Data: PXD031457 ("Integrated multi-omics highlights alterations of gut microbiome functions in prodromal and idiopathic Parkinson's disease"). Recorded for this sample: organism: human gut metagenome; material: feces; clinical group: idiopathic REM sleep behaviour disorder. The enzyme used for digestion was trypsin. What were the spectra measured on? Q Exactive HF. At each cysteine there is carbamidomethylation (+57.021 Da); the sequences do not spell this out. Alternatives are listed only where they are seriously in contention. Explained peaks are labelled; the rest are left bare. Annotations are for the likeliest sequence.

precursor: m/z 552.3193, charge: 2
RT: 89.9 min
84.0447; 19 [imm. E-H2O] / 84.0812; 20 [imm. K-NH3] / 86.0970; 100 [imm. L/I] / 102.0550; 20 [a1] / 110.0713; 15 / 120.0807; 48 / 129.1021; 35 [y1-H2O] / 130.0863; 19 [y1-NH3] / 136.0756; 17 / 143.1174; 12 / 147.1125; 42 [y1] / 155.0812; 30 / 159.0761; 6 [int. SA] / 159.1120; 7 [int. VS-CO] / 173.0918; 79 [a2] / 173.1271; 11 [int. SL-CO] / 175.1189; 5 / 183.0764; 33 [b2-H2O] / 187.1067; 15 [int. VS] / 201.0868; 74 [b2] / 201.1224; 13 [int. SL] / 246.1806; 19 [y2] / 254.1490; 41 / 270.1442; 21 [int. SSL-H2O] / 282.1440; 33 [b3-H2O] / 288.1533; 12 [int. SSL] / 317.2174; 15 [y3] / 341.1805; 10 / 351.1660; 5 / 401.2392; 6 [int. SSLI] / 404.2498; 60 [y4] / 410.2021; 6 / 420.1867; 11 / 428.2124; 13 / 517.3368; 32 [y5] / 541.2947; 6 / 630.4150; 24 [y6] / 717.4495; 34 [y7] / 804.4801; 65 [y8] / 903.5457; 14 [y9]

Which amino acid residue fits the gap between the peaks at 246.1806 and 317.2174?
A gap of 71.0368 fits alanine (A), residue mass 71.0371.

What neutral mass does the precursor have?
The neutral mass is 1102.624 Da, from (m/z − 1.00728) × 2.

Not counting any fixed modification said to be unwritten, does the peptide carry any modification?
No modifications to list.

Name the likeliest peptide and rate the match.
1. EAVSSLISAVK, 99%

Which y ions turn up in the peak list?
y1, y2, y3, y4, y5, y6, y7, y8 and y9.

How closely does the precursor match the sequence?
Theoretical m/z = 552.3190, thus error = +0.6 ppm.

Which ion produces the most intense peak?
The identity of the m/z 86.0970 peak is imm. L/I: the immonium ion of leucine or isoleucine.

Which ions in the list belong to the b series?
b2.